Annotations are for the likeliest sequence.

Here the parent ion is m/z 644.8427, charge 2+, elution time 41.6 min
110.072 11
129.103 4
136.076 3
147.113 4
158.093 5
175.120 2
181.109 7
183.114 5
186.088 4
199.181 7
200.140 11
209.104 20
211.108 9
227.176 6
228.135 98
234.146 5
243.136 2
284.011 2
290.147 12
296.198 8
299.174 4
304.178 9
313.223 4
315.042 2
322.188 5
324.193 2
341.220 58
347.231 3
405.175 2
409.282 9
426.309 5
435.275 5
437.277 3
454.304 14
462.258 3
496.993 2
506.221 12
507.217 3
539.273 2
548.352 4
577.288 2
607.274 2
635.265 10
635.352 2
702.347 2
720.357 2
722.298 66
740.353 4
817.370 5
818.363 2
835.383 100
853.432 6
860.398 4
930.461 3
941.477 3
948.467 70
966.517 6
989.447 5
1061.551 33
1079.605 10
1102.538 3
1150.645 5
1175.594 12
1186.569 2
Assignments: y2 = 290.147; y3 = 405.175; y4 = 506.221; y5 = 635.265; y6 = 722.298; y7 = 835.383; y8 = 948.467; y9 = 1061.551; y10 = 1175.594; b2 = 228.135; b3 = 341.220; b4 = 454.304; y7-H2O = 817.370; y7-NH3 = 818.363; y8-H2O = 930.461; b2-NH3 = 211.108; b3-NH3 = 324.193; b4-NH3 = 437.277; a2 = 200.140; a3 = 313.223; a4 = 426.309; internal II-CO = 199.181; internal II = 227.176
Peptide: INIILSETDRD, probability 99%
Elemental formula: C54H93N15O21; Precursor mass error: +2.9 ppm; Share of listed intensity explained: 74%; Species: Homo sapiens

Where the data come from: The origin of the sample is Homo sapiens. Fragmentation by HCD.